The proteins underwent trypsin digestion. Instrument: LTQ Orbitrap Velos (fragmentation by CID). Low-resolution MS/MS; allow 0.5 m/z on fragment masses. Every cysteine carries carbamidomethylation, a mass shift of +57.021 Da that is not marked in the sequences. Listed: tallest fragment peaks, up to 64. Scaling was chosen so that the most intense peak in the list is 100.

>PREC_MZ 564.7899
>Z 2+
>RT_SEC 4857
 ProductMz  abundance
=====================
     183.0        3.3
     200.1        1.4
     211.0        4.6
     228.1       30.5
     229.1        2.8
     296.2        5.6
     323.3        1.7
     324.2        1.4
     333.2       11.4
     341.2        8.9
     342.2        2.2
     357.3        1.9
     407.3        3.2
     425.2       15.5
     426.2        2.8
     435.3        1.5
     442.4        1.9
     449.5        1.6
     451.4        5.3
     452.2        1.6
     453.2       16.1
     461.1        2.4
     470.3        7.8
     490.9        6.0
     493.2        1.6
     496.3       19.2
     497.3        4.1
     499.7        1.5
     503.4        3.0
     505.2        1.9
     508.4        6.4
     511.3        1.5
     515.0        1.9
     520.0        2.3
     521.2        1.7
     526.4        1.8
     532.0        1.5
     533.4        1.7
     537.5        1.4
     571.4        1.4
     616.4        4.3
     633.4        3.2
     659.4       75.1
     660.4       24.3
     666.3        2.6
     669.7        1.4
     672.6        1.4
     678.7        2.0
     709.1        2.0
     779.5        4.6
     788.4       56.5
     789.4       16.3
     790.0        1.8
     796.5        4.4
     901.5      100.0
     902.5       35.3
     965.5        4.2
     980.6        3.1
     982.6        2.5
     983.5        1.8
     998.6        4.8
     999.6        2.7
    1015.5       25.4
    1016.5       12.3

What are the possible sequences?
- INLEYYWK (99%)

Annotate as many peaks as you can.
211.0 -> b2-NH3 | 228.1 -> b2 | 333.2 -> y2 | 341.2 -> b3 | 451.4 -> y6²⁺ | 453.2 -> b4-NH3 | 470.3 -> b4 | 496.3 -> y3 | 497.3 -> y3 13C | 508.4 -> y7²⁺ | 616.4 -> b5-NH3 | 633.4 -> b5 | 659.4 -> y4 | 660.4 -> y4 13C | 779.5 -> b6-NH3 | 788.4 -> y5 | 789.4 -> y5 13C | 796.5 -> b6 | 901.5 -> y6 | 902.5 -> y6 13C | 965.5 -> b7-NH3 | 982.6 -> b7 | 983.5 -> b7 13C | 998.6 -> y7-NH3 | 999.6 -> y7-NH3 13C | 1015.5 -> y7 | 1016.5 -> y7 13C

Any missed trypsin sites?
Zero.